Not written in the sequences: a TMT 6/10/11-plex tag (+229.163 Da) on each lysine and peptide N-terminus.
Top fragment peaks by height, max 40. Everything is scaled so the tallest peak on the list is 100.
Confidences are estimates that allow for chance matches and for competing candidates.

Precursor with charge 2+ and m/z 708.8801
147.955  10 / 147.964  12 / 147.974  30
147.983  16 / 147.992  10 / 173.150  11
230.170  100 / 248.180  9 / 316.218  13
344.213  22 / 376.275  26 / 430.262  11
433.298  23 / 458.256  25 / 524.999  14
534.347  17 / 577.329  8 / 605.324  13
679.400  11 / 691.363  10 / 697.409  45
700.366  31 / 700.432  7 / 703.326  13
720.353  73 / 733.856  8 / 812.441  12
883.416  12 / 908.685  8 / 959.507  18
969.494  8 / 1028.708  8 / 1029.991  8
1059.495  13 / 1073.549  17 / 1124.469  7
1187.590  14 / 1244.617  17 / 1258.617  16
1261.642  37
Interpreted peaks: 230.170 is whole tag, 720.353 is b4, 697.409 is y4, 700.366 is precursor-NH3++, 376.275 is y1, 458.256 is b2, 433.298 is y2, 344.213 is b1, 959.507 is y6, 1073.549 is y7, 534.347 is y3, 703.326 is b4-NH3, 316.218 is a1, 605.324 is b3, 812.441 is y5, 883.416 is b5, 430.262 is a2, 679.400 is y4-H2O, 577.329 is a3
Call: NNFDYTGK, probability 0.99
Modified residues: only the fixed ones
Elemental formula: C58[13C]8H99N13[15N]2O19
Bond coverage: 7 of 7
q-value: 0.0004
Source protein: Dedicator of cytokinesis 9 (DOCK9, A0A8C0N249)
Precursor neutral mass: 1415.746 Da
Order not fixed by the main ion series: none

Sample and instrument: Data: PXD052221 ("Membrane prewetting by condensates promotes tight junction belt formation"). Biological source: Canis lupus familiaris. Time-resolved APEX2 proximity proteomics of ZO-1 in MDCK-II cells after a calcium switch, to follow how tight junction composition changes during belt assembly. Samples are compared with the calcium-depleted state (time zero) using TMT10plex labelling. Protease: trypsin. Mass spectrometer: Orbitrap Fusion Lumos.